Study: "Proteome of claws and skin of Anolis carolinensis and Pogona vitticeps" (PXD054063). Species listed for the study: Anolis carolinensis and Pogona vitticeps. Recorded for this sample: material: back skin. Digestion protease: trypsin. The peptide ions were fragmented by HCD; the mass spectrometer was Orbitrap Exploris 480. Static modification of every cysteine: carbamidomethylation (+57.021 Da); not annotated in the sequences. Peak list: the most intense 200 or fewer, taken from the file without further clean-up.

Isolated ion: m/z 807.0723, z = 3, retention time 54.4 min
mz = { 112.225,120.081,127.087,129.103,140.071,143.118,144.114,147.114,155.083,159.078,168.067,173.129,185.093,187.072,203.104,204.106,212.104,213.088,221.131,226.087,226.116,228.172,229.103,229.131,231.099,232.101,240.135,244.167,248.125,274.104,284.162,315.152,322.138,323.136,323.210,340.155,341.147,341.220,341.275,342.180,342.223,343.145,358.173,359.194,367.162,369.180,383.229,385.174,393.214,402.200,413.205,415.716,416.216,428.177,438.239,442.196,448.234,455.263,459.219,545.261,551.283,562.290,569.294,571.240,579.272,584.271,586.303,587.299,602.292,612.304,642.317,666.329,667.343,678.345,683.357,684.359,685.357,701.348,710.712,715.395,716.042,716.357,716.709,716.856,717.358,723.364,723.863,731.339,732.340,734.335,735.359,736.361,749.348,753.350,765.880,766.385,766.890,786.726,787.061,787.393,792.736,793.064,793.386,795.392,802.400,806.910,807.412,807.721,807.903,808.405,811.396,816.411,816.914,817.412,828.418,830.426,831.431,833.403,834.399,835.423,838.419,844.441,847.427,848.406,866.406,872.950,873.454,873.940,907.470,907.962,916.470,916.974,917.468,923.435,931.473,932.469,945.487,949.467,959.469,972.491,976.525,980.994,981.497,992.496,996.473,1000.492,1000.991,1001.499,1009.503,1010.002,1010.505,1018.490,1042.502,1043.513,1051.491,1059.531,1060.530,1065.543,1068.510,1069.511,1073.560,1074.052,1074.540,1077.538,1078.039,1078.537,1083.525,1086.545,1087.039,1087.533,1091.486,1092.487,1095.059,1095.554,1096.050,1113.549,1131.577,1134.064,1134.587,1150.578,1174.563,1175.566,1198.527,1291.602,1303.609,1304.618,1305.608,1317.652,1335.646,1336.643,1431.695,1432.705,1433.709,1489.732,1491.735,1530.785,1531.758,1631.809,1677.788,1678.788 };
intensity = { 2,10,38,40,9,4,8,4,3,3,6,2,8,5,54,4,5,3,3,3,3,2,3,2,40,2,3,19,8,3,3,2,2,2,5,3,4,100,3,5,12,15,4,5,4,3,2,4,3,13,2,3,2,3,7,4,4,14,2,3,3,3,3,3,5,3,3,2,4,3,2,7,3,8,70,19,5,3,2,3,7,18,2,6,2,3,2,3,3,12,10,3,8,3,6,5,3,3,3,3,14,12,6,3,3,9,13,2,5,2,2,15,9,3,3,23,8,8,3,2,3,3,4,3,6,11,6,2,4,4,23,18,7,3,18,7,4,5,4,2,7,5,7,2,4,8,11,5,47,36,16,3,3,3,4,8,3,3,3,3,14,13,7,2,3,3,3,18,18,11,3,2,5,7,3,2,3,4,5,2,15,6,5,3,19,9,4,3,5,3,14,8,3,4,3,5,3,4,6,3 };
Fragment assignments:
147.114	y1
244.167	y2
341.220	y3
455.263	y4
586.303	y5
683.357	y6
342.180	y6++
830.426	y7
415.716	y7++
931.473	y8
1059.531	y9
1174.563	y10
1303.609	y11
1431.695	y12
716.357	y12++
1530.785	y13
765.880	y13++
1631.809	y14
816.411	y14++
872.950	y15++
916.470	y16++
980.994	y17++
1009.503	y18++
1095.059	y19++
231.099	b2
402.200	b3
459.219	b4
795.392	b14++
129.103	y1-H2O
323.210	y3-H2O
438.239	y4-NH3
666.329	y6-NH3
1042.502	y9-NH3
579.272	y10-NH3++
907.470	y16-H2O++
972.491	y17-NH3++
1000.492	y18-H2O++
1000.991	y18-NH3++
1086.545	y19-NH3++
1150.578	y20-H2O++
213.088	b2-H2O
385.174	b3-NH3
442.196	b4-NH3
571.240	b5-NH3
203.104	a2
159.078	internal GE-CO
187.072	internal GE
212.104	internal NP
228.172	internal VK
229.103	internal PM
229.131	internal K[+43.0058]G
274.104	internal GES
343.145	internal PMN
358.173	internal EK[+43.0058]G
120.081	Imm-F
204.106	a2 M+1
232.101	b2 M+1
342.223	y3 M+1
416.216	y7++ M+1
684.359	y6 M+1
685.357	y6 M+2
716.856	y12++ M+1
717.358	y12++ M+2
766.385	y13++ M+1
766.890	y13++ M+2
816.914	y14++ M+1
817.412	y14++ M+2
831.431	y7 M+1
873.454	y15++ M+1
916.974	y16++ M+1
917.468	y16++ M+2
932.469	y8 M+1
981.497	y17++ M+1
1001.499	y18-NH3++ M+1
1010.002	y18++ M+1
1010.505	y18++ M+2
1043.513	y9-NH3 M+1
1060.530	y9 M+1
1087.039	y19-NH3++ M+1
1087.533	y19-NH3++ M+2
1095.554	y19++ M+1
1096.050	y19++ M+2
1175.566	y10 M+1
1304.618	y11 M+1
1432.705	y12 M+1
1433.709	y12 M+2
Proposed sequence: TEK[+43.0058]GESLTVKEDQTFPMNPPK
P(correct): 90%
Mods: carbamylation on K3; Chemical formula: C104H167N27O37S; Share of listed intensity explained: 66%; Bond coverage: 19 of 20; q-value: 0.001; From protein: Myosin-4-like (LOC110075058, A0ABM5FMB9); Residues: 64-84; Taxon: Pogona vitticeps